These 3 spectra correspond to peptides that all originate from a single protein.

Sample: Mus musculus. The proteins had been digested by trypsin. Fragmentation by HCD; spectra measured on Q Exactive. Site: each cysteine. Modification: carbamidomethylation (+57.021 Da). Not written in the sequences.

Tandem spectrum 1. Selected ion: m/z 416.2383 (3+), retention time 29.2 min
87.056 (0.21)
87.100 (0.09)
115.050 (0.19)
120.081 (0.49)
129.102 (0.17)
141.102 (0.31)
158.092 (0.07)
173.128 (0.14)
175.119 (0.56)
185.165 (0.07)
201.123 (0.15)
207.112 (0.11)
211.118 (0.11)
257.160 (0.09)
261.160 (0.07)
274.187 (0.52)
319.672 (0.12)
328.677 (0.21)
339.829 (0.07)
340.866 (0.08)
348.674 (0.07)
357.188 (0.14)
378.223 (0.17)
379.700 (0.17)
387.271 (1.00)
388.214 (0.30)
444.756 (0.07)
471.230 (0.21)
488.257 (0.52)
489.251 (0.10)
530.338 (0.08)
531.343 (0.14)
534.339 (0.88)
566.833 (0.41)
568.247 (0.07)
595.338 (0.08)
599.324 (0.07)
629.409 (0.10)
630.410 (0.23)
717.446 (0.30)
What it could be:
1. ARENK(+114.04)FIVR [99%]
Peaks accounted for:
- 87.056: imm(N)
- 120.081: imm(F)
- 158.092: y_1-NH3
- 175.119: y_1
- 211.118: b_2-NH3
- 257.160: y_2-NH3
- 261.160: internal-FI
- 274.187: y_2
- 348.674: b_5-NH3^2+
- 357.188: b_3
- 387.271: y_3
- 471.230: b_4
- 534.339: y_4

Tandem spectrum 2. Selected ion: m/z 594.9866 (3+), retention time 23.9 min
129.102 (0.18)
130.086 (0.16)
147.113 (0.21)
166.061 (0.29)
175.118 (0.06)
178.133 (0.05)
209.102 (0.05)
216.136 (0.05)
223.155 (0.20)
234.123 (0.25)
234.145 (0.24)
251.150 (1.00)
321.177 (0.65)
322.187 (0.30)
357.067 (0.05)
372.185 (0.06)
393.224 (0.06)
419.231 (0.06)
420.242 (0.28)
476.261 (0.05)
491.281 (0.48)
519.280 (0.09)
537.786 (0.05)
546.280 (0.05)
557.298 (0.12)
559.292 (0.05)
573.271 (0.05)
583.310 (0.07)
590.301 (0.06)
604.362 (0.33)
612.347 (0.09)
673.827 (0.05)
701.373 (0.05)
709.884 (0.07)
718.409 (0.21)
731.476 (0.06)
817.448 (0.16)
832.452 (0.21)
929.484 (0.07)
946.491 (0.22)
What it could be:
1. LHAATTK(+114.04)NNNLAVSSK [99%]
Peaks accounted for:
- 129.102: y_1-H2O
- 130.086: y_1-NH3
- 147.113: y_1
- 209.102: internal-HA
- 216.136: y_2-H2O
- 223.155: a_2
- 234.145: y_2
- 251.150: b_2
- 321.177: y_3
- 322.187: b_3
- 393.224: b_4
- 419.231: b_7^2+
- 420.242: y_4
- 491.281: y_5
- 590.301: b_10^2+
- 604.362: y_6
- 718.409: y_7
- 832.452: y_8
- 946.491: y_9

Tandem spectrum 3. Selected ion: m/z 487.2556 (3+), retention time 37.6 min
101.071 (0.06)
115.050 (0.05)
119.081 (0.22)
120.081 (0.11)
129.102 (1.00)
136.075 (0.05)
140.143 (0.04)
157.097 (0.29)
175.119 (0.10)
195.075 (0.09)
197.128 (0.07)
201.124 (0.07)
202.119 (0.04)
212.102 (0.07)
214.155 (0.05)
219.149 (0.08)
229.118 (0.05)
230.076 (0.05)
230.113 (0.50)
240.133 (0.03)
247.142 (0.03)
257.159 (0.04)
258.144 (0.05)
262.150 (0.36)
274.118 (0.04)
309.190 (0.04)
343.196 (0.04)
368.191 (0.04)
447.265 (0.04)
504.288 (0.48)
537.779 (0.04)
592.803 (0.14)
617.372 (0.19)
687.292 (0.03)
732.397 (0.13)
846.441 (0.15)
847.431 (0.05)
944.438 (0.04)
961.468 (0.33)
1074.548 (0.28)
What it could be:
1. GVTQIDNDLK(+114.04)SR [99%]
Peaks accounted for:
- 101.071: imm(Q)
- 129.102: a_2
- 157.097: b_2
- 175.119: y_1
- 201.124: internal-VT
- 202.119: internal-TQ-CO
- 212.102: internal-TQ-H2O
- 229.118: internal-ID
- 230.076: internal-DN
- 230.113: internal-TQ
- 240.133: b_3-H2O
- 258.144: b_3
- 262.150: y_2
- 309.190: y_4^2+
- 343.196: internal-TQI
- 368.191: b_4-H2O
- 504.288: y_3
- 537.779: y_8^2+
- 592.803: y_9-H2O^2+
- 617.372: y_4
- 732.397: y_5
- 846.441: y_6
- 944.438: y_7-NH3
- 961.468: y_7
- 1074.548: y_8

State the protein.
V-type proton ATPase subunit C 1 (Atp6v1c1, Q9Z1G3).

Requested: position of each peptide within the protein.
LHAATTKNNNLAVSSK (22-37), GVTQIDNDLKSR (128-139), ARENKFIVR (241-249).

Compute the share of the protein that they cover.
37 of 382 residues, which is 10%.